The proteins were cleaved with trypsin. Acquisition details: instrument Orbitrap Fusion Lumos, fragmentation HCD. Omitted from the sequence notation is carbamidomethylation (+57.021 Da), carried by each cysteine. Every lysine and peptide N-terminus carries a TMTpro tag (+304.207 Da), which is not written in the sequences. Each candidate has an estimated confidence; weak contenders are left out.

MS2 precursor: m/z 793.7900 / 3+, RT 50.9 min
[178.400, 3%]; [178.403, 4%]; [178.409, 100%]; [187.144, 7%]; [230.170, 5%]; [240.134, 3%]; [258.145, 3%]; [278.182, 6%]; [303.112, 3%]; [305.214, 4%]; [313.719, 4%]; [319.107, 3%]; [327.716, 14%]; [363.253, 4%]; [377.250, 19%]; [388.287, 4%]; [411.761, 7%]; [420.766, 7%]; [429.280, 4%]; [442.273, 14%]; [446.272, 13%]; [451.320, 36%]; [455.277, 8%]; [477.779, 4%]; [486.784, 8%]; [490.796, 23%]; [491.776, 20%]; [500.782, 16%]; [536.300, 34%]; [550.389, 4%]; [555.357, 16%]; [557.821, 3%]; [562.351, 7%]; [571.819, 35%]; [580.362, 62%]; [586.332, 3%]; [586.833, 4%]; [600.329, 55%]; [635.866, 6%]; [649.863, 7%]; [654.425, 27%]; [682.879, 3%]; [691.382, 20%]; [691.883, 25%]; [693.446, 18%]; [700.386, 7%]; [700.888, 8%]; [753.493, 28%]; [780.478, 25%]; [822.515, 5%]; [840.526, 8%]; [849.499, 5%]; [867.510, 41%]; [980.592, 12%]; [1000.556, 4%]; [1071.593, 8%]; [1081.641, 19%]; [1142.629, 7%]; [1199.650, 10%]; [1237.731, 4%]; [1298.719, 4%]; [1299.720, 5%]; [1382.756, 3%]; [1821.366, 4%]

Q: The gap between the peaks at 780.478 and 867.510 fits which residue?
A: The spacing of 87.032 matches serine (S), whose residue mass is 87.032.

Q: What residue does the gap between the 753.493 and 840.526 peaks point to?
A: The distance between the peaks is 87.033, which fits the residue mass of serine (S), 87.032.

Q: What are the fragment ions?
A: 451.32 [y1]; 580.36 [y2]; 693.45 [y3]; 780.48 [y4]; 867.51 [y5]; 980.59 [y6]; 490.80 [y6²⁺]; 1081.64 [y7]; 1237.73 [y9]; 442.27 [b1]; 555.36 [b2]; 278.18 [b2²⁺]; 654.43 [b3]; 327.72 [b3²⁺]; 753.49 [b4]; 377.25 [b4²⁺]; 840.53 [b5]; 420.77 [b5²⁺]; 1000.56 [b6]; 500.78 [b6²⁺]; 1071.59 [b7]; 536.30 [b7²⁺]; 1142.63 [b8]; 571.82 [b8²⁺]; 1199.65 [b9]; 600.33 [b9²⁺]; 1298.72 [b10]; 649.86 [b10²⁺]; 700.39 [b11²⁺]; 562.35 [y2-H2O]; 849.50 [y5-H2O]; 822.52 [b5-H2O]; 411.76 [b5-H2O²⁺]; 491.78 [b6-H2O²⁺]; 691.38 [b11-H2O²⁺]; 240.13 [internal-GVT-H2O]; 258.15 [internal-GVT]; 303.11 [internal-CAA]; 319.11 [internal-SCA]; 305.21 [cleaved tag]; 691.88 [b11-H2O²⁺ isotope]; 700.89 [b11²⁺ isotope]; 1299.72 [b10 isotope]

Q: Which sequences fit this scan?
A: HIVVSCAAGVTISSIEK
Chance of being right: 0.99
Alternatives: none found

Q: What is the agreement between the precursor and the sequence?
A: Calculated m/z: 793.7902; error: -0.3 ppm.